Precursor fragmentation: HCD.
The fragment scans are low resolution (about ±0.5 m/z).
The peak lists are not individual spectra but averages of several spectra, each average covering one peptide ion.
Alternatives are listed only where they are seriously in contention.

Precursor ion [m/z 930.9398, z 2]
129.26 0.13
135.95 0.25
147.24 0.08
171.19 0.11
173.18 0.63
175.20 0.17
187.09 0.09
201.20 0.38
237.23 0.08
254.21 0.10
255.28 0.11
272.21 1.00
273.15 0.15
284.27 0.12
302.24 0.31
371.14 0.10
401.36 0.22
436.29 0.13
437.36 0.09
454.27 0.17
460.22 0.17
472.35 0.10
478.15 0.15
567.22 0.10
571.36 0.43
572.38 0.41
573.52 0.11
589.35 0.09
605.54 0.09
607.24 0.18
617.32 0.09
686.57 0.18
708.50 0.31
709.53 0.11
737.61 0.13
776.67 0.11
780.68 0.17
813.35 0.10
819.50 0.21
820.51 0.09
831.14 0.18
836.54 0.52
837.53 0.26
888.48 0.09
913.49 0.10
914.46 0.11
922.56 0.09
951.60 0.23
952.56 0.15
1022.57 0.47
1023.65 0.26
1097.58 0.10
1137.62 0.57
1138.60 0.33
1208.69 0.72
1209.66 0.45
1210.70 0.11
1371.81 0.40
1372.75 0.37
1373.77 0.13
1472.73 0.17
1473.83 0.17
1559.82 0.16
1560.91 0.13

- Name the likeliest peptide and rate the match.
  SITSTYADADQHGLEPR
Posterior probability: 0.99

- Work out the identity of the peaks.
  a2: 173.18
y1: 175.20
b2: 201.20
y2-18: 254.21
y2-17: 255.28
y2: 272.21
b3-18: 284.27
b3: 302.24
y3: 401.36
b5-18: 472.35
y5: 571.36
y12^2+: 686.57
y6: 708.50
y6 isotope: 709.53
y14^2+: 780.68
y7-17: 819.50
y7-17 isotope: 820.51
y15^2+: 831.14
y7: 836.54
y7 isotope: 837.53
y8: 951.60
y8 isotope: 952.56
y9: 1022.57
y9 isotope: 1023.65
y10: 1137.62
y10 isotope: 1138.60
y11: 1208.69
y11 isotope: 1209.66
y12: 1371.81
y12 isotope: 1372.75
y13: 1472.73
y13 isotope: 1473.83
y14: 1559.82
y14 isotope: 1560.91

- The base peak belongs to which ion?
  m/z 272.21 is due to y2, that is, the last 2 residues (PR), charge 1+.